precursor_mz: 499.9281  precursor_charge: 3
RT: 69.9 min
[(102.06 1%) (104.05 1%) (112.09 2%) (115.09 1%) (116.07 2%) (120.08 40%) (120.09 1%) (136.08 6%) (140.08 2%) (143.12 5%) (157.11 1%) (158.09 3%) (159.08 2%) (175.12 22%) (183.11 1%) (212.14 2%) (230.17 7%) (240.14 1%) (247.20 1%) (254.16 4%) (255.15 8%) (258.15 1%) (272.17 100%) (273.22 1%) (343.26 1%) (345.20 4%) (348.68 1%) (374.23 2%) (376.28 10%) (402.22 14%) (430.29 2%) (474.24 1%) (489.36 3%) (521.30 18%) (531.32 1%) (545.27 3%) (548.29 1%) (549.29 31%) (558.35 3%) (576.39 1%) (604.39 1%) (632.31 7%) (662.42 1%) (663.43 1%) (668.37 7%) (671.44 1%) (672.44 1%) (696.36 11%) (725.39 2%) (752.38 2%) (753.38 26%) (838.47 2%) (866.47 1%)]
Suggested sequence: (+229.16)-DGFFGLSASDPR
Confidence in the match: 0.99
Not ruled out: none in contention
Calculated monoisotopic mass: 1496.7462 Da | Explained intensity: 85% | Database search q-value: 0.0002 | Source protein: Laminin subunit beta-2 (Lamb2, Q61292) | Measured neutral mass: 1496.762 Da | Residues the ladder does not order: S9-D10
Peak identities:
[(102.06 1%) [?] (104.05 1%) [?] (112.09 2%) [Imm-R-NH3] (115.09 1%) [?] (116.07 2%) [?] (120.08 40%) [Imm-F] (120.09 1%) [?] (136.08 6%) [?] (140.08 2%) [?] (143.12 5%) [?] (157.11 1%) [y1-H2O] (158.09 3%) [y1-NH3] (159.08 2%) [internal SA] (175.12 22%) [y1] (183.11 1%) [?] (212.14 2%) [?] (230.17 7%) [whole tag] (240.14 1%) [internal GLS-H2O] (247.20 1%) [?] (254.16 4%) [y2-H2O] (255.15 8%) [y2-NH3] (258.15 1%) [internal GLS] (272.17 100%) [y2] (273.22 1%) [?] (343.26 1%) [?] (345.20 4%) [b1] (348.68 1%) [?] (374.23 2%) [a2] (376.28 10%) [?] (402.22 14%) [b2] (430.29 2%) [?] (474.24 1%) [y4] (489.36 3%) [?] (521.30 18%) [a3] (531.32 1%) [?] (545.27 3%) [y5] (548.29 1%) [?] (549.29 31%) [b3] (558.35 3%) [?] (576.39 1%) [?] (604.39 1%) [?] (632.31 7%) [y6] (662.42 1%) [?] (663.43 1%) [?] (668.37 7%) [a4] (671.44 1%) [?] (672.44 1%) [?] (696.36 11%) [b4] (725.39 2%) [a5] (752.38 2%) [?] (753.38 26%) [b5] (838.47 2%) [a6] (866.47 1%) [b6]]

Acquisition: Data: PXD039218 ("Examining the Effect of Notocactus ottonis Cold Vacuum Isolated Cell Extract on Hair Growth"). Sample conditions: organism: Mus musculus; material: skin; treatment: vehicle (propylene glycol, ethanol, water); time: 1 week; fraction: 4. Enzyme used for proteolysis: trypsin. Spectra were recorded on Q Exactive using HCD fragmentation.